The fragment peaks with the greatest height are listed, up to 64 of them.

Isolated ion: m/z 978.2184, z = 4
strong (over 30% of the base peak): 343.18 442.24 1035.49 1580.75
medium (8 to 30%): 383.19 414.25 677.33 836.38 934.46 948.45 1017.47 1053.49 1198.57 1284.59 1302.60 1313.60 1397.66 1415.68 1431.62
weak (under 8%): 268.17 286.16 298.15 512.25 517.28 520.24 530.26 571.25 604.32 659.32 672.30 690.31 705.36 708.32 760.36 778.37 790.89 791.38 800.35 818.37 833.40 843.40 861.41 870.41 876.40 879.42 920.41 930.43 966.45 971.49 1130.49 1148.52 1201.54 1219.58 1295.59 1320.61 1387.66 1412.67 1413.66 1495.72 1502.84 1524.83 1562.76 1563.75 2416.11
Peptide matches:
  GVWVPSPTFFTTSSPSTFSSTQPAVDYTTQTSHTLF (0.90)
PTMs: none
Backbone bonds with an ion: 14 of 35
From protein: Aldolase (SMACR_07611, A0A8S9A0F1)
Peptide ends: one end was not made by the enzyme
Order taken from the database: G1-W3, P5-F9, F10-T12, P15-Q22, P23-A24, Y27-T28, H33-F36
Peak labels: 343.18 (b3) | 1580.75 (y14) | 442.24 (b4) | 1313.60 (y11) | 383.19 (internal-PSPT) | 677.33 (internal-PSPTFF) | 414.25 (a4) | 1198.57 (y10) | 934.46 (y8) | 2416.11 (y22) | 705.36 (y6) | 530.26 (internal-PSPTF) | 790.89 (y14++) | 286.16 (internal-VW) | 1387.66 (y26-H2O++) | 520.24 (internal-PSTFS) | 833.40 (y7) | 971.49 (b9) | 517.28 (y4) | 1563.75 (y14-NH3) | 1412.67 (y12) | 1562.76 (y14-H2O) | 268.17 (internal-PAV) | 1295.59 (y24++) | 604.32 (y5)

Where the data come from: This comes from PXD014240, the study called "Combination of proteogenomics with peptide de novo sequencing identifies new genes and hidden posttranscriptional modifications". Sample: Sordaria macrospora. Experimental condition: strain: R19027 (wild type); genotype: wild type; genome: PRJNA391581; material: mycelium; time: 7 days; medium: BMM liquid medium; method: trypsin digestion, pH 8. Digestion was done with trypsin.